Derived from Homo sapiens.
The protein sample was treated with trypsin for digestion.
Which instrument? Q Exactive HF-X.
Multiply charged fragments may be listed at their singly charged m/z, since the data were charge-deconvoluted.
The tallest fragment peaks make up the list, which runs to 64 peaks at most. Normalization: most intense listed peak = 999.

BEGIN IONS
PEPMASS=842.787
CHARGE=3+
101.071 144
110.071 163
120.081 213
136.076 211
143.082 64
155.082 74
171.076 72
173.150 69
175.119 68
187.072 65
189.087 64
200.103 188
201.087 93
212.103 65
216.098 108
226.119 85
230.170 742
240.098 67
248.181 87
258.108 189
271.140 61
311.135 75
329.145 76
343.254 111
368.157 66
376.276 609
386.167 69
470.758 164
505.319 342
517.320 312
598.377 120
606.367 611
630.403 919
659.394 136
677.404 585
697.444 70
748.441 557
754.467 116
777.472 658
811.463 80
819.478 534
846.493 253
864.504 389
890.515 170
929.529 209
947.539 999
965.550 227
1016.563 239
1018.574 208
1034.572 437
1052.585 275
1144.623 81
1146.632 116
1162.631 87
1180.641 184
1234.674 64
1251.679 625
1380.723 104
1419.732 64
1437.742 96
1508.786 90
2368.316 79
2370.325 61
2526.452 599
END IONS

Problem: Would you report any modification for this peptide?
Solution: Yes. Modification(s): a TMT 6/10/11-plex tag on the N-terminus and a TMT 6/10/11-plex tag on K22.

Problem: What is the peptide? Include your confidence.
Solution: (+229.16)-SSLIFSTSQAEGAAGAAAATEK(+229.16)
Match probability: 99%

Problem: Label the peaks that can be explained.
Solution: imm Q (101.071) | imm F (120.081) | internal AA (143.082) | internal ST-H2O (171.076) | internal EG (187.072) | internal ST (189.087) | internal QA (200.103) | internal AE (201.087) | internal SQ (216.098) | whole tag (230.170) | internal AEG-H2O (240.098) | internal AEG (258.108) | internal AAGA (271.140) | internal QAE-H2O (311.135) | internal QAE (329.145) | y1+ (376.276) | internal QAEG (386.167) | y2+ (505.319) | b3+ (517.320) | y3+ (606.367) | b4+ (630.403) | y4-H2O+ (659.394) | y4+ (677.404) | y5+ (748.441) | b5+ (777.472) | y6+ (819.478) | b6-H2O+ (846.493) | b6+ (864.504) | y7+ (890.515) | y8-H2O+ (929.529) | y8+ (947.539) | b7+ (965.550) | y9+ (1018.574) | b8-H2O+ (1034.572) | b8+ (1052.585) | y11+ (1146.632) | b9-H2O+ (1162.631) | b9+ (1180.641) | b10+ (1251.679) | b11+ (1380.723) | b12-H2O+ (1419.732) | b12+ (1437.742) | b13+ (1508.786)

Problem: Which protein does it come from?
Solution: Protein FAM83H (FAM83H, Q6ZRV2), residues 684 to 705.